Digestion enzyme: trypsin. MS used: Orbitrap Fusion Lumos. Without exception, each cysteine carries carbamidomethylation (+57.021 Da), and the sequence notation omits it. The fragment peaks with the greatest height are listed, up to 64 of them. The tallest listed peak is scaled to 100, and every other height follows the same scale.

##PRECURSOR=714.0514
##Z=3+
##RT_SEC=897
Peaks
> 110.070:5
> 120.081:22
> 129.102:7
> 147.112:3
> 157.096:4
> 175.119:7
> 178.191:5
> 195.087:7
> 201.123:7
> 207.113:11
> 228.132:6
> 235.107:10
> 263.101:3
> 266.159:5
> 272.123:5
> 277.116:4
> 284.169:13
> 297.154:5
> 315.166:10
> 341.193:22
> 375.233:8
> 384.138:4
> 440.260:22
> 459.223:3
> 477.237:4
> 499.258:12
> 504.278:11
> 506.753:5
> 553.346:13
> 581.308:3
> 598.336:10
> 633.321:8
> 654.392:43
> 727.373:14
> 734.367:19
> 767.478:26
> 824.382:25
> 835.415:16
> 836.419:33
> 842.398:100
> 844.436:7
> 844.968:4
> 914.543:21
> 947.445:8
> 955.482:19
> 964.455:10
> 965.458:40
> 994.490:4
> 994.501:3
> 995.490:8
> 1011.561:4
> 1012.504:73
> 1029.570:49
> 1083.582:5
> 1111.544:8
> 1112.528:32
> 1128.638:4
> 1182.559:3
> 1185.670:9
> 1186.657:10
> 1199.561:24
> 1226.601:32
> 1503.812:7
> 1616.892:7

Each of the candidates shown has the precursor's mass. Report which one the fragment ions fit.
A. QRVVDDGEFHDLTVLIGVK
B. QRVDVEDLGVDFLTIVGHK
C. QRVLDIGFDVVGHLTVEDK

Answer B: QRVDVEDLGVDFLTIVGHK. In terms of matched b and y ions, the counts are 2 for A, 19 for B and 1 for C.

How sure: confident, 99%
Peak identities:
m/z 110.070: imm. H
m/z 120.081: imm. F
m/z 129.102: y1-H2O
m/z 147.112: y1
m/z 157.096: internal GV
m/z 195.087: internal GH
m/z 235.107: internal DF-CO
m/z 263.101: internal DF
m/z 266.159: y2-H2O
m/z 272.123: internal GVD
m/z 284.169: y2
m/z 341.193: y3
m/z 375.233: y7-H2O++
m/z 440.260: y4
m/z 499.258: b4
m/z 506.753: b9++
m/z 553.346: y5
m/z 581.308: b5-NH3
m/z 598.336: b5
m/z 654.392: y6
m/z 727.373: b6
m/z 767.478: y7
m/z 824.382: b7-H2O
m/z 842.398: b7
m/z 914.543: y8
m/z 955.482: b8
m/z 994.490: b9-H2O
m/z 995.490: b9-NH3
m/z 1011.561: y9-H2O
m/z 1012.504: b9
m/z 1029.570: y9
m/z 1128.638: y10
m/z 1185.670: y11
m/z 1226.601: b11